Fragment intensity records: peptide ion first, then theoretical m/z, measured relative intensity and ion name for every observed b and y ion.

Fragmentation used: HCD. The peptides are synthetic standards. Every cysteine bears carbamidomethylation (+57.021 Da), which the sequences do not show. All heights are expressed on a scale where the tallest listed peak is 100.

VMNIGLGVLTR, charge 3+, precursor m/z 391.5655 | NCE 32
m/z 175.119, intensità 61 y(1)+
m/z 231.116, intensità 13 b(2)+
m/z 273.174, intensità 2 y(5)++
m/z 276.167, intensità 14 y(2)+
m/z 345.159, intensità 26 b(3)+
m/z 389.251, intensità 100 y(3)+
m/z 458.243, intensità 6 b(4)+
m/z 488.319, intensità 15 y(4)+
m/z 515.265, intensità 17 b(5)+
m/z 537.310, intensità 4 y(10)++
m/z 545.341, intensità 66 y(5)+
m/z 628.349, intensità 3 b(6)+
m/z 658.425, intensità 8 y(6)+
m/z 685.370, intensità 28 b(7)+
m/z 715.446, intensità 15 y(7)+
m/z 828.530, intensità 2 y(8)+

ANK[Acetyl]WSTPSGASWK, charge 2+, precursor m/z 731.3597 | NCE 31
m/z 147.113, intensità 9 y(1)+
m/z 186.087, intensità 7 b(2)+
m/z 333.192, intensità 9 y(2)+
m/z 356.193, intensità 100 b(3)+
m/z 420.224, intensità 15 y(3)+
m/z 491.261, intensità 4 y(4)+
m/z 542.272, intensità 9 b(4)+
m/z 548.283, intensità 7 y(5)+
m/z 629.304, intensità 2 b(5)+
m/z 635.315, intensità 5 y(6)+
m/z 638.820, intensità 5 y(11)++
m/z 730.352, intensità 2 b(6)+
m/z 732.367, intensità 84 y(7)+
m/z 833.415, intensità 27 y(8)+
m/z 920.447, intensità 90 y(9)+
m/z 1106.526, intensità 60 y(10)+
m/z 1276.632, intensità 6 y(11)+

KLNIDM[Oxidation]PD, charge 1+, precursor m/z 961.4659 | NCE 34
m/z 231.098, intensità 57 y(2)+
m/z 242.186, intensità 9 b(2)+
m/z 356.229, intensità 34 b(3)+
m/z 378.133, intensità 21 y(3)+
m/z 469.313, intensità 54 b(4)+
m/z 584.340, intensità 100 b(5)+
m/z 731.376, intensità 39 b(6)+
m/z 828.428, intensità 5 b(7)+